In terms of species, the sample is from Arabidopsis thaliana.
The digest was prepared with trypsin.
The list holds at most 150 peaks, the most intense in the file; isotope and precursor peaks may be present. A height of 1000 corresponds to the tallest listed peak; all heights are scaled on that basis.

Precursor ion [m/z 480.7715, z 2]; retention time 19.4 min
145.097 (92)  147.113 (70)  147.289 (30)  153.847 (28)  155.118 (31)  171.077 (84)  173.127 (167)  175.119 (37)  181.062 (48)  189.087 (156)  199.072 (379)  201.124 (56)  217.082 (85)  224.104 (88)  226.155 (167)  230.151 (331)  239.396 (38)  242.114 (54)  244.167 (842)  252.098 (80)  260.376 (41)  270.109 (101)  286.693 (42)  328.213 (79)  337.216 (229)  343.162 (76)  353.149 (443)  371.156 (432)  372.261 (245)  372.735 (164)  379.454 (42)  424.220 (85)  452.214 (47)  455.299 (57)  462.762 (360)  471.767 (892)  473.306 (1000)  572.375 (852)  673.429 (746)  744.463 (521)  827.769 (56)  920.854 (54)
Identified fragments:
m/z 147.113: y1+ +K
m/z 244.167: y2+ +P
m/z 372.261: y3+ +K
m/z 473.306: y4+ +T
m/z 572.375: y5+ +V
m/z 286.693: y5++
m/z 673.429: y6+ +T
m/z 337.216: y6++
m/z 744.463: y7+ +A
m/z 372.735: y7++
m/z 217.082: b2+ +ES
m/z 226.155: y2-H2O+
m/z 455.299: y4-H2O+
m/z 328.213: y6-H2O++
m/z 199.072: b2-H2O+
m/z 270.109: b3-H2O+
m/z 371.156: b4-H2O+
m/z 189.087: a2+
m/z 471.767: precursor-H2O++
m/z 173.127: int. TV-CO
m/z 201.124: int. TV
m/z 230.151: int. TK
Best hit: ESATVTKPK, probability 99%
Molecular formula: C41H73N11O15
Theoretical neutral mass: 959.5288 Da
Error: -0.3 ppm
Explained intensity: 81%
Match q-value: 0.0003
Precursor neutral mass: 959.528 Da
Residues whose order the peaks leave open: E1-S2